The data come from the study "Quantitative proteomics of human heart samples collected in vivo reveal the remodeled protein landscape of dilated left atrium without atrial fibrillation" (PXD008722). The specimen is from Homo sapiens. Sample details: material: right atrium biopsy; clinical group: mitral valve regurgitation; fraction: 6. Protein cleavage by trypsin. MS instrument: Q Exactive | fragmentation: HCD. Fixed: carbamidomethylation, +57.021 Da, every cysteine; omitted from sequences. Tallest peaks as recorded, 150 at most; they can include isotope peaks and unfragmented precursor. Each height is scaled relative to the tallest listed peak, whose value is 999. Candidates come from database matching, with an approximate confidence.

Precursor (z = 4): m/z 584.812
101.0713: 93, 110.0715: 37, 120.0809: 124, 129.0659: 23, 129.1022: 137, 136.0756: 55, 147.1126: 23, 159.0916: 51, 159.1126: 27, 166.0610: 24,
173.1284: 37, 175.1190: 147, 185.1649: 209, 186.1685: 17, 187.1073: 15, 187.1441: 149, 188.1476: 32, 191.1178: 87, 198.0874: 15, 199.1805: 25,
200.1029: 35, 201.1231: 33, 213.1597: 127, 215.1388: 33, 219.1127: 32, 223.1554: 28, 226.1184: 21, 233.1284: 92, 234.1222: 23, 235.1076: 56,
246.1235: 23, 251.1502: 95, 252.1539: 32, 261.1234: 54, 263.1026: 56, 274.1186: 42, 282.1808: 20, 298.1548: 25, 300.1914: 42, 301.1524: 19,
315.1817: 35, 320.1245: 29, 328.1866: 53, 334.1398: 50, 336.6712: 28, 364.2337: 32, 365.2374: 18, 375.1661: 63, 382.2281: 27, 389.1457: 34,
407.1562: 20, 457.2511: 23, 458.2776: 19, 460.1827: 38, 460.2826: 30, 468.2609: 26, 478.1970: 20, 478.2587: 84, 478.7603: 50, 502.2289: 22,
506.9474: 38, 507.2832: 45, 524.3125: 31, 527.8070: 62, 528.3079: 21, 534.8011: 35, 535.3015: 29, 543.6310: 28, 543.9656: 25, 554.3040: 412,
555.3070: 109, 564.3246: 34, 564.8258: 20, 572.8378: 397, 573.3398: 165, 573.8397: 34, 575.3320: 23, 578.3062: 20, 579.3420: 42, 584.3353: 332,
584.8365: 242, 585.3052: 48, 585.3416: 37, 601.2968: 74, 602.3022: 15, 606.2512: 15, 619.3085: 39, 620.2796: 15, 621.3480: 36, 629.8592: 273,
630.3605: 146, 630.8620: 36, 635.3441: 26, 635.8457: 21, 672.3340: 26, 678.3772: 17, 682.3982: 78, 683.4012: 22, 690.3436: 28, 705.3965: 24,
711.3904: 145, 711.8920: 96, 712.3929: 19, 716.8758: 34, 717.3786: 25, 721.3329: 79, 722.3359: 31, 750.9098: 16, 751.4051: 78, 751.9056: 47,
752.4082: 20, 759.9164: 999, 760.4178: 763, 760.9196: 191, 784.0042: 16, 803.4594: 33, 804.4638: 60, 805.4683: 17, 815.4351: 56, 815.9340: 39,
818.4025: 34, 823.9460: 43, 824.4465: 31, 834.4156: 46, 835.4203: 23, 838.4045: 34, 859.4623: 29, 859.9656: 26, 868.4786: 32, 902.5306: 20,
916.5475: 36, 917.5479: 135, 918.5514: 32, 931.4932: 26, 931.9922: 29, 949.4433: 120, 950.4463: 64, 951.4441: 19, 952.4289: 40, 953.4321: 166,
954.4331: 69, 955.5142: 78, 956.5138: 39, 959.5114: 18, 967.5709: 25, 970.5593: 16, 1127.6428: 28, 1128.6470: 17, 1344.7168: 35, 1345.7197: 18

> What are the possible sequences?
IVDFGSAQPYNPQALRPLGHR
Probability: 99%

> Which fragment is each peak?
101.07 is Q immonium, 110.07 is H immonium, 120.08 is F immonium, 136.08 is Y immonium, 175.12 is y1+, 185.16 is a2+, 186.17 is a2+ isotope, 200.10 is AQ internal, 213.16 is b2+, 226.12 is QP internal, 233.13 is PY-CO internal, 235.11 is DF-CO internal, 261.12 is PY internal, 263.10 is DF internal, 300.19 is a3+, 320.12 is DFG internal, 328.19 is b3+, 375.17 is PYN internal, 382.23 is y10+++, 407.16 is DFGS internal, 460.28 is y8++, 506.95 is y13+++, 507.28 is y13+++ isotope, 524.31 is y9++, 564.32 is y10-NH3++, 564.83 is y10-NH3++ isotope, 572.84 is y10++, 573.34 is y10++ isotope, 573.84 is y10++ 2nd isotope, 601.30 is b6-H2O+, 602.30 is b6-H2O+ isotope, 619.31 is b6+, 621.35 is y11-NH3++, 629.86 is y11++, 630.36 is y11++ isotope, 630.86 is y11++ 2nd isotope, 672.33 is b7-H2O+, 690.34 is b7+, 711.39 is y12++, 711.89 is y12++ isotope, 712.39 is y12++ 2nd isotope, 751.41 is y13-NH3++, 751.91 is y13-NH3++ isotope, 752.41 is y13-NH3++ 2nd isotope, 759.92 is y13++, 760.42 is y13++ isotope, 760.92 is y13++ 2nd isotope, 815.44 is y14-NH3++, 815.93 is y14-NH3++ isotope, 818.40 is b8+, 823.95 is y14++, 824.45 is y14++ isotope, 859.46 is y15++, 859.97 is y15++ isotope, 902.53 is y8-NH3+, 931.49 is y17++, 931.99 is y17++ isotope, 1127.64 is y10-NH3+, 1128.65 is y10-NH3+ isotope

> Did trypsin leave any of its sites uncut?
Zero missed sites.